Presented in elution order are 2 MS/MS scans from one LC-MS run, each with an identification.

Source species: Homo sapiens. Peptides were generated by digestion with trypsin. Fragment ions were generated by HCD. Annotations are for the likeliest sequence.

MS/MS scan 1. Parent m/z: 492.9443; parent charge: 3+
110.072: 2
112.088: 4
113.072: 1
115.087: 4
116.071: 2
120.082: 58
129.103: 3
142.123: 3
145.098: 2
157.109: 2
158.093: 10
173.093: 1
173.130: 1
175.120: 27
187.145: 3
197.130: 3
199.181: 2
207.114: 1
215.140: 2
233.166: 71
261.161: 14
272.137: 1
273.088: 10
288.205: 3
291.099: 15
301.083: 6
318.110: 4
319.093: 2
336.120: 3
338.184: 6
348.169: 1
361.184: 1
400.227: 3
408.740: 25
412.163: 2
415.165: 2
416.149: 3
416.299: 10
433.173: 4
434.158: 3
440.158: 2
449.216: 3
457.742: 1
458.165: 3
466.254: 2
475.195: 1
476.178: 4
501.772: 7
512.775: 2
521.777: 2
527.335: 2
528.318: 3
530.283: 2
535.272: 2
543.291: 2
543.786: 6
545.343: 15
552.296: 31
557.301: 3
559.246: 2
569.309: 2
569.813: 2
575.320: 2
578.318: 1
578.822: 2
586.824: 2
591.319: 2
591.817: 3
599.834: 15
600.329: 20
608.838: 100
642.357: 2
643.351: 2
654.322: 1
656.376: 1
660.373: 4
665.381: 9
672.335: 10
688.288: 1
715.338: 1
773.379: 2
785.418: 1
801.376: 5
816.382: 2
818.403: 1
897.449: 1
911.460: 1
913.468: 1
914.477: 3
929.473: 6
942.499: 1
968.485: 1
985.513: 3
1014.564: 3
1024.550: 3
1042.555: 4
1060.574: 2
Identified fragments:
175.120,y1
288.205,y2
416.299,y3
545.343,y4
660.373,y5
408.740,y6(2+)
466.254,y7(2+)
501.772,y8(2+)
552.296,y9(2+)
608.838,y10(2+)
665.381,y11(2+)
261.161,b2
157.109,y1-H2O
158.093,y1-NH3
527.335,y4-H2O
642.357,y5-H2O
985.513,y8-NH3
543.291,y9-H2O(2+)
543.786,y9-NH3(2+)
599.834,y10-H2O(2+)
600.329,y10-NH3(2+)
656.376,y11-H2O(2+)
528.318,b5-H2O
643.351,b6-H2O
400.227,b7-H2O(2+)
914.477,b8-H2O
457.742,b8-H2O(2+)
233.166,a2
145.098,int(TA-CO)
173.093,int(TA)
187.145,int(LT-CO)
197.130,int(LT-H2O)
215.140,int(LT)
272.137,int(DR)
112.088,imm. R-NH3
120.082,imm. F
Candidates:
#1 FILTADRDEKIR (0.99)

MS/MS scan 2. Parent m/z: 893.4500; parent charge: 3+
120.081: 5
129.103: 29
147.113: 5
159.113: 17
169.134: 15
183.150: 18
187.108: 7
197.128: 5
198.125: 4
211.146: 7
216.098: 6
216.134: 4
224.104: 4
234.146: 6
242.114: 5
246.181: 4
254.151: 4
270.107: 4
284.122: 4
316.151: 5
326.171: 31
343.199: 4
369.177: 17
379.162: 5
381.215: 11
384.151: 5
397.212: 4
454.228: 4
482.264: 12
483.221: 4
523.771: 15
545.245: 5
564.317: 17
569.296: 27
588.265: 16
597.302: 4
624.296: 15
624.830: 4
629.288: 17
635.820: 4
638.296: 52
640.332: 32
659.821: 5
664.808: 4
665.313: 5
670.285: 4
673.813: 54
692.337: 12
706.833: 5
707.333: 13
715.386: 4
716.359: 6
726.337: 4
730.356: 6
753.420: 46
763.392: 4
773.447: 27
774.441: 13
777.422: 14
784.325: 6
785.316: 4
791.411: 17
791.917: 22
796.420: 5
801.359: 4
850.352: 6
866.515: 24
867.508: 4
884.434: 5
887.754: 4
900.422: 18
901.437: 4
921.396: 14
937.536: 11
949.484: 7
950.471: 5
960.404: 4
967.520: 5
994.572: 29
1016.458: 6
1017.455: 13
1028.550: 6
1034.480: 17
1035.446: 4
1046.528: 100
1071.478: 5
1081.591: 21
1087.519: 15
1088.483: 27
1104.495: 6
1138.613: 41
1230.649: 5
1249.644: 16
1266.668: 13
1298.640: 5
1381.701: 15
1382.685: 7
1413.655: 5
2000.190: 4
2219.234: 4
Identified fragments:
147.113,y1
234.146,y2
381.215,y3
482.264,y4
569.296,y5
640.332,y6
753.420,y7
866.515,y8
937.536,y9
994.572,y10
1081.591,y11
1138.613,y12
1266.668,y13
1381.701,y14
796.420,y16(2+)
1046.528,y21(2+)
216.134,b2
715.386,b6
901.437,b8
1016.458,b9
1087.519,b10
706.833,b13(2+)
129.103,y1-H2O
1249.644,y13-NH3
624.830,y13-H2O(2+)
198.125,b2-H2O
216.098,int(SGA)
284.122,int(DAP)
326.171,int(PLD)
397.212,int(DAPL)
454.228,int(PLDQ)
120.081,imm. F
Candidates:
#1 KSQENKGEDAPLDQGSGAILASTFSK (0.99)